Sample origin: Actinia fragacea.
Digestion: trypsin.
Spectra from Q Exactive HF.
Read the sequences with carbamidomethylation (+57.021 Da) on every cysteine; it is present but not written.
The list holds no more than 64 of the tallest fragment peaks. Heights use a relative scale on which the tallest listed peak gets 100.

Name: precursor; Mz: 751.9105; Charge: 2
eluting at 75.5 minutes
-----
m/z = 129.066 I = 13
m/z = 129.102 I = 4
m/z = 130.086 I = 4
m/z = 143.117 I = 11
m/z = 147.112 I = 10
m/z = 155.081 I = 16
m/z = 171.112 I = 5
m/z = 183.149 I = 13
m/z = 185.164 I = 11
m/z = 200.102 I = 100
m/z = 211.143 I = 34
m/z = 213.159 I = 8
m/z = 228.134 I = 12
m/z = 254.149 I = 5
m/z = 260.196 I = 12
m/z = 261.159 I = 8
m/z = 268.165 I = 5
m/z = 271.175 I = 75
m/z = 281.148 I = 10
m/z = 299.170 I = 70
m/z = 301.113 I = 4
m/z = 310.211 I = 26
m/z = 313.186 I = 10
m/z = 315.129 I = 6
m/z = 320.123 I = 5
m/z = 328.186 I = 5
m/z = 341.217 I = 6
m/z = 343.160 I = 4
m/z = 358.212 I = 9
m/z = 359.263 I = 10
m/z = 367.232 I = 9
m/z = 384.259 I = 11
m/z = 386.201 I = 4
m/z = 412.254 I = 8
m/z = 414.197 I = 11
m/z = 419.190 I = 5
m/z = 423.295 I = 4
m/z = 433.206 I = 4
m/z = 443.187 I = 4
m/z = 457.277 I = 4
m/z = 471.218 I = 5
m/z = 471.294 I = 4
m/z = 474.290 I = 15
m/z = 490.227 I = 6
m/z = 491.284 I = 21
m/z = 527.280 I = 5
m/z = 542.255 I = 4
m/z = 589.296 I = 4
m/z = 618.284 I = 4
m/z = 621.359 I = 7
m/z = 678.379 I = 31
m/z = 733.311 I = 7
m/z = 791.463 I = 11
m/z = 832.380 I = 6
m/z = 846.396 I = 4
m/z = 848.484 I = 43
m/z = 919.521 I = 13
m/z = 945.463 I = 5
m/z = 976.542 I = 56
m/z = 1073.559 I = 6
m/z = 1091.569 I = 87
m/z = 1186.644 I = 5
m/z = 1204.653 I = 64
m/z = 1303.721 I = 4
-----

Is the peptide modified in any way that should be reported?
No reportable modification.

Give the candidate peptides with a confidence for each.
AGAVIDGAGLGFDVLK [very high, 99%]

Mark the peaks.
200.10 [b3]; 1091.57 [y11]; 271.18 [a4]; 299.17 [b4]; 1204.65 [y12]; 976.54 [y10]; 848.48 [y8]; 678.38 [y6]; 474.29 [y4]; 129.07 [b2]; 919.52 [y9]; 228.13 [int GAV]; 260.20 [y2]; 143.12 [int AV-CO]; 791.46 [y7]; 185.16 [int VI-CO]; 384.26 [a5]; 359.26 [y3]; 147.11 [y1]; 213.16 [int VI]; 412.25 [b5]; 621.36 [y5]; 341.22 [int GAVI]; 1073.56 [y11-H2O]; 419.19 [int GFDV]; 1186.64 [y12-H2O]; 320.12 [int GFD]; 171.11 [int AV]; 328.19 [int VID]; 527.28 [b6]; 1303.72 [y13]; 433.21 [int LGFD]; 129.10 [y1-H2O]; 130.09 [y1-NH3]; 301.11 [int DGAG]

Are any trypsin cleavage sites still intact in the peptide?
No site was missed.

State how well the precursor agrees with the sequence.
The m/z calculates to 751.9143, so the error is -5.1 ppm.

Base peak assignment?
That peak, m/z 200.102, is b3: the first 3 residues (AGA), charge 1+.